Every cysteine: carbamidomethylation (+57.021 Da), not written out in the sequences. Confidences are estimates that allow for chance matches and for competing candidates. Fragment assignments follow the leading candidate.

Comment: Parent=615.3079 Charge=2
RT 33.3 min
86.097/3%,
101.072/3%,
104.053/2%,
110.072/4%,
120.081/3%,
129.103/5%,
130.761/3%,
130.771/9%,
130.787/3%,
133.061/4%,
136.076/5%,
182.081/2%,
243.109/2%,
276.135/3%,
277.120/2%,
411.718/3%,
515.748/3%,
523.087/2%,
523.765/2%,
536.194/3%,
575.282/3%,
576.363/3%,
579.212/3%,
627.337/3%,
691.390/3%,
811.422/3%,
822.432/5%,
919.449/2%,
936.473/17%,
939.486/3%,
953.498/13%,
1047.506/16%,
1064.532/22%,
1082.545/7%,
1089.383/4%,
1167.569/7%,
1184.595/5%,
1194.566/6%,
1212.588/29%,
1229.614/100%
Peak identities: b4+ = 576.363 | b5+ = 691.390 | b6+ = 822.432 | b6++ = 411.718 | b7+ = 936.473 | b8+ = 1064.532 | y2-H2O+ = 276.135 | y2-NH3+ = 277.120 | b7-NH3+ = 919.449 | b8-NH3+ = 1047.506 | b8-H2O++ = 523.765 | prec+ = 1229.614 | imm Q = 101.072 | imm M = 104.053 | imm F = 120.081 | imm Y = 136.076
Proposed peptide: RKYKDMNQF 99%
PTMs: none
Molecular formula: C54H84N16O15S
Calculated mass: 1228.6023 Da
Explained intensity: 60%
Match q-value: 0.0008
Measured neutral mass: 1228.601 Da

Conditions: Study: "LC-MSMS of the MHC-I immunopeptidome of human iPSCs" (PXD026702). Sample: Homo sapiens. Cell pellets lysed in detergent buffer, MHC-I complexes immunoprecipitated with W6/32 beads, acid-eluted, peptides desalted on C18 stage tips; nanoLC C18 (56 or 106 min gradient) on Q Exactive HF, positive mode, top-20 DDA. Sample details: strain: Fibro-iPSC; material: cells; treatment: interferon gamma; dose: 40 ng/mL; time: 72 hours; extract: MHC class I immunoprecipitation (W6/32). Prep note: protease digestion skipped. Instrument | Q Exactive HF.